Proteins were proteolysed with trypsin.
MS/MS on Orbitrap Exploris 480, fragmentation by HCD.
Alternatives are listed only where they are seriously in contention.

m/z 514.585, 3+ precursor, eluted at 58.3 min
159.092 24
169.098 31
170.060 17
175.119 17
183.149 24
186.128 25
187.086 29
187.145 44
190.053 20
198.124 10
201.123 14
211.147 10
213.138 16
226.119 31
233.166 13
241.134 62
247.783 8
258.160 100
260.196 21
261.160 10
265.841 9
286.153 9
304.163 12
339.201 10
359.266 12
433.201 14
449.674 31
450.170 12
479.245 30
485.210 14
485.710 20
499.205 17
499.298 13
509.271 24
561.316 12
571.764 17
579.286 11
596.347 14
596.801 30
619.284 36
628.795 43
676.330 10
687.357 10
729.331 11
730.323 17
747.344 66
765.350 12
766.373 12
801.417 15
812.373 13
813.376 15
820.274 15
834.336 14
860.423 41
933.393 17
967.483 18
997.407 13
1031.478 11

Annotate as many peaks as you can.
260.196 (y2 +LK); 359.266 (y3 +V); 561.316 (y5 +SD); 1031.478 (y9); 628.795 (y11 2+ +PQ); 286.153 (b2 +WV); 729.331 (b6); 967.483 (y9-CH4SO); 571.764 (y10-NH3 2+); 596.801 (y11-CH4SO 2+); 258.160 (a2); 159.092 (W immonium)

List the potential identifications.
WVPQM(ox)ADHSDVLK
Chance of being right: 99%

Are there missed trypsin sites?
No site was missed.